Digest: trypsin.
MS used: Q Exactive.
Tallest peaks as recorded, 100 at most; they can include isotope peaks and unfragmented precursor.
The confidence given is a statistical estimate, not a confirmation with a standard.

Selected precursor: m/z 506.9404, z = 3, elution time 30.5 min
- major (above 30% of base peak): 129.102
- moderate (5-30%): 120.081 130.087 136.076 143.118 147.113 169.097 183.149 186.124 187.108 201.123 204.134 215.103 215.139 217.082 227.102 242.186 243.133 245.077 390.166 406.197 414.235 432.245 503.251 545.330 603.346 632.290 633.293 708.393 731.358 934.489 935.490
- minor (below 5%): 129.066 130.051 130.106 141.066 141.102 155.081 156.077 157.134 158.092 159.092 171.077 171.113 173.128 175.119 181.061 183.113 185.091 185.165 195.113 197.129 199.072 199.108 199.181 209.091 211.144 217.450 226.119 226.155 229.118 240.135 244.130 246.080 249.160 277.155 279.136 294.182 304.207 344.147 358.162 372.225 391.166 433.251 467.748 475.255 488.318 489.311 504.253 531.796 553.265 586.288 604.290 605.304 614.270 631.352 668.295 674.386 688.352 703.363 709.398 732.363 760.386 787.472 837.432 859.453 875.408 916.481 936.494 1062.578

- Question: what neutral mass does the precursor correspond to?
  Neutral mass: 1517.799 Da; formula: (m/z − 1.00728) × 3.

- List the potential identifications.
    VDELKPEYLEVGK: 99%

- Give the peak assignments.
  y1-H2O = 129.102 | y1-NH3 = 130.087 | y1-H2O isotope = 130.106 | immonium Y = 136.076 | y1 = 147.113 | y2-H2O = 186.124 | a2 = 187.108 | y2 = 204.134 | b2 = 215.103 | b3 = 344.147 | int(DEL) = 358.162 | int(PEY) = 390.166 | int(PEY) isotope = 391.166 | int(EYL) = 406.197 | y4-H2O = 414.235 | y4 = 432.245 | y4 isotope = 433.251 | y8^2+ = 467.748 | int(PEYL) = 503.251 | int(PEYL) isotope = 504.253 | y9^2+ = 531.796 | y5 = 545.330 | int(PEYLE) = 632.290 | int(PEYLE) isotope = 633.293 | y6 = 708.393 | y6 isotope = 709.398 | int(PEYLEV) = 731.358 | int(PEYLEV) isotope = 732.363 | y7 = 837.432 | y8-H2O = 916.481 | y8 = 934.489 | y8 isotope = 935.490 | y8 2nd isotope = 936.494 | y9 = 1062.578

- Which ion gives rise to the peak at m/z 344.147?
  The ion b3 accounts for m/z 344.147: the first 3 residues (VDE), charge 1+.